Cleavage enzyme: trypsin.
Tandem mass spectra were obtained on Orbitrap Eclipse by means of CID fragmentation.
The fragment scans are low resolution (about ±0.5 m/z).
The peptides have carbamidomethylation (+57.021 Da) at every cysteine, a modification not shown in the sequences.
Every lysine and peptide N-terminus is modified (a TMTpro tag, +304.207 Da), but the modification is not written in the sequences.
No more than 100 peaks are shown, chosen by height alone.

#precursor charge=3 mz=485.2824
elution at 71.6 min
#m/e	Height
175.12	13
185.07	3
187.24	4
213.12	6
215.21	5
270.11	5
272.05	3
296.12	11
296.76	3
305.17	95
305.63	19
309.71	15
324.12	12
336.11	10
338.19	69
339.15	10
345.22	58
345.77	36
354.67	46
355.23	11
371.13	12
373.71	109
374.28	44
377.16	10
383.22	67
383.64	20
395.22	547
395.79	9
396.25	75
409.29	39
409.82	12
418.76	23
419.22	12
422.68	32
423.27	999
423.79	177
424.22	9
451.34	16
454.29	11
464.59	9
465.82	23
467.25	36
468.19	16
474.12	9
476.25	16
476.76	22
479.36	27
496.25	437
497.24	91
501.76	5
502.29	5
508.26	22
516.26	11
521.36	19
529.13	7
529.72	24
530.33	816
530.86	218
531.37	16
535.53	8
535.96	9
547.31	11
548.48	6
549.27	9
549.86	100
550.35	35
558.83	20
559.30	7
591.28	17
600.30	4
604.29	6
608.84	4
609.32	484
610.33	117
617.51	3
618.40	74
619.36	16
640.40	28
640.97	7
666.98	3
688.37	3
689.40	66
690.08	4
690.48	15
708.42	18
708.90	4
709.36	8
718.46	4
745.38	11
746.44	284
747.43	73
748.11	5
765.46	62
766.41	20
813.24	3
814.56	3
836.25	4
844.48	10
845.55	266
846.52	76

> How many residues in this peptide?
Its length is 11 residues.

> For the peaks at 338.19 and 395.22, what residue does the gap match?
The gap comes to 57.03. The residue that fits is glycine (G), residue mass 57.02.

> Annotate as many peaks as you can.
338.19	y2 +YR
395.22	y3 +G
496.25	y4 +T
609.32	y5 +I
305.17	y5^2
354.67	y6^2 +V
765.46	y7 +G
383.22	y7^2
418.76	y8^2 +A
618.40	b3 +LEA
689.40	b4 +A
746.44	b5 +G
373.71	b5^2
845.55	b6 +V
423.27	b6^2
530.33	b8^2 +IT
558.83	b9^2 +G
640.40	b10^2 +Y
549.86	b9-H2O^2
497.24	y4+i
610.33	y5+i
619.36	b3+i
766.41	y7+i
846.52	b6+i

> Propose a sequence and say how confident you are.
LEAAGVITGYR (near certain)

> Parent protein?
Lrp/AsnC family transcriptional regulator (J4032_03200, A0ABY3WLC4), residues 41 to 51; the same sequence is also encoded elsewhere (other genes: 1).

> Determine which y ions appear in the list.
y2, y3, y4, y5, y6, y7 and y8.